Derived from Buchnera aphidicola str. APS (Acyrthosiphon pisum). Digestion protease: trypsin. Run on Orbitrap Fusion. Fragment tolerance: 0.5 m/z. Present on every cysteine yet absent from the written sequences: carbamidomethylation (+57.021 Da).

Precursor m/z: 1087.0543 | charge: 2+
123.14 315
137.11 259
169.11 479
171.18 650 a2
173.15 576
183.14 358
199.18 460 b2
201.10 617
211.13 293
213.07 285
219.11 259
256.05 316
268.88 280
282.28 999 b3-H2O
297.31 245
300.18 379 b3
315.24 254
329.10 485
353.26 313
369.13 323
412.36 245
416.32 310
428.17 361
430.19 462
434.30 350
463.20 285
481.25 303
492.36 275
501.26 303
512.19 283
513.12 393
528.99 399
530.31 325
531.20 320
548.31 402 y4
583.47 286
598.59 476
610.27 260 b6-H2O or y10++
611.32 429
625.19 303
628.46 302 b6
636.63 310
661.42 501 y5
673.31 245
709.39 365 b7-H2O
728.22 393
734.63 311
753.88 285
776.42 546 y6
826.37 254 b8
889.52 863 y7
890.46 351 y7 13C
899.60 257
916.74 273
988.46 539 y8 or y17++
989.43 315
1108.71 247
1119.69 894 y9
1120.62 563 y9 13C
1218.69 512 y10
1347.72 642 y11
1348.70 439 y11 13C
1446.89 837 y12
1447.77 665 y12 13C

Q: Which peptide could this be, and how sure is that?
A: VVTVNDVVEVMVLDIDEER
Confidence: 99%

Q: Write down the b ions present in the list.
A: b2, b3, b6 and b8.